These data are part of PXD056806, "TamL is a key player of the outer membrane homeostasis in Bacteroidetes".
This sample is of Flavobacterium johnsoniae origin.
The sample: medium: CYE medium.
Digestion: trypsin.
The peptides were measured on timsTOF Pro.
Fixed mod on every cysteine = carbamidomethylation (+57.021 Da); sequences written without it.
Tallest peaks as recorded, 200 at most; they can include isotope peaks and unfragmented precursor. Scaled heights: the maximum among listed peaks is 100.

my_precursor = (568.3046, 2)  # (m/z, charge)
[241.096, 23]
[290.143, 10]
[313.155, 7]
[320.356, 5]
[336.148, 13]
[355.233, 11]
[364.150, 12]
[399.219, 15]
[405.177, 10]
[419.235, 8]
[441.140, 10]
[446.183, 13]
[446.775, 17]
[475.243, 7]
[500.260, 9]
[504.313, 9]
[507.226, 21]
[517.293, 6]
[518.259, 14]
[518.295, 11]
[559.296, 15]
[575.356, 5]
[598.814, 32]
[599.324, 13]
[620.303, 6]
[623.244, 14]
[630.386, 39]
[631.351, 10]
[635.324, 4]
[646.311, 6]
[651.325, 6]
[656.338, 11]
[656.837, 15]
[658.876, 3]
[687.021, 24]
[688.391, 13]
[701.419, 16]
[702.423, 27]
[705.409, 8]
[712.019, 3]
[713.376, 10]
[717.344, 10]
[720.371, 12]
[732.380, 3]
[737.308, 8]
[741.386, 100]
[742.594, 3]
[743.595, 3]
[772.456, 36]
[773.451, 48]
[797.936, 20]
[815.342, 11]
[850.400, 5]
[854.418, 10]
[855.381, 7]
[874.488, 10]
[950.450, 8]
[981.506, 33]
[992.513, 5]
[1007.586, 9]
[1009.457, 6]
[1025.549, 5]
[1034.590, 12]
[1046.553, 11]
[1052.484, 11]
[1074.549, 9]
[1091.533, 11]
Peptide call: TDFAALLQEK (90%)
Error: +2.3 ppm | Explained intensity: 14% | Bonds covered: 5 of 9 | From protein: Nicotinate-nucleotide--dimethylbenzimidazole phosphoribosyltransferase (cobT, A0A1M5KGD9) | Position in protein: 226-235 | Taxon: Flavobacterium johnsoniae | Precursor neutral mass: 1134.595 Da | Stretches of unproven order: T1-F3, Q8-K10
Fragment annotation:
517.293 → y4
630.386 → y5
701.419 → y6
772.456 → y7
364.150 → b3
732.380 → b7
559.296 → parent-H2O++